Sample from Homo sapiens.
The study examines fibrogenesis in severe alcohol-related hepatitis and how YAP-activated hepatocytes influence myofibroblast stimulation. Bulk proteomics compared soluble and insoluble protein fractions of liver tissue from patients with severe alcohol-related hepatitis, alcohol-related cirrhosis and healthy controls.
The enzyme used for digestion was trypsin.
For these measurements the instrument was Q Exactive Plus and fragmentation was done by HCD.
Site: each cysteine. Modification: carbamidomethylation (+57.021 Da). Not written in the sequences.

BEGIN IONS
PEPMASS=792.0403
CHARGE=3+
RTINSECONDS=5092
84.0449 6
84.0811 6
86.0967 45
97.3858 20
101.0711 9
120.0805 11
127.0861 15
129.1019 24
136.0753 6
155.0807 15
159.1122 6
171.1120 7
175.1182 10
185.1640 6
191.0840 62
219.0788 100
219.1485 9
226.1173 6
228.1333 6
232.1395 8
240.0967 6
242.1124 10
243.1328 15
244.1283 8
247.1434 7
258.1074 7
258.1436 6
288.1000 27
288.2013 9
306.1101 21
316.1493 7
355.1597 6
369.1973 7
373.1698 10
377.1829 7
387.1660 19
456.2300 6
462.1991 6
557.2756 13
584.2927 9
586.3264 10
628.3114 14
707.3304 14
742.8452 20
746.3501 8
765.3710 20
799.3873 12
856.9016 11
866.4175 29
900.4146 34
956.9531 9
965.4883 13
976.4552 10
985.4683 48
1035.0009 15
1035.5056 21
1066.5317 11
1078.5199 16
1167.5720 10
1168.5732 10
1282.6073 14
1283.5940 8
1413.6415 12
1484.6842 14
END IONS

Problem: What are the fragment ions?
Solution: b2 at 219.0788 | a2 at 191.0840 | y19^2 at 985.4683 | L/I immonium at 86.0967 | y17^2 at 900.4146 | y8 at 866.4175 | b3-18 at 288.1000 | y20^2+i at 1035.5056 | b3 at 306.1101 | y7 at 765.3710 | y14^2 at 742.8452 | b4-18 at 387.1660 | y21^2 at 1078.5199 | b2-64 at 155.0807 | y20^2 at 1035.0009 | y6 at 628.3114 | y12 at 1282.6073 | y13^2 at 707.3304 | y14 at 1484.6842 | y5 at 557.2756 | y9 at 965.4883 | y15^2 at 799.3873 | y13 at 1413.6415 | y16^2 at 856.9016 | y10 at 1066.5317 | b3-64 at 242.1124 | y1 at 175.1182 | int GLSD at 373.1698 | y19-18^2 at 976.4552 | y11+i at 1168.5732 | y11 at 1167.5720 | y18^2 at 956.9531 | y11^2 at 584.2927 | int SVG at 244.1283 | y2 at 232.1395 | int LSD at 316.1493 | y3 at 369.1973 | int GL at 171.1120 | int SVG-18 at 226.1173 | y4 at 456.2300 | b5 at 462.1991 | int ASV at 258.1436

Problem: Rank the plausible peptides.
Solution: M(+15.99)ASVGLSDIAMDTTVTHATSHGR
Conf.: 0.99

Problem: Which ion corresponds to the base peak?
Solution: At m/z 219.0788 the ion is b2, which denotes the first 2 residues (MA), charge 1+.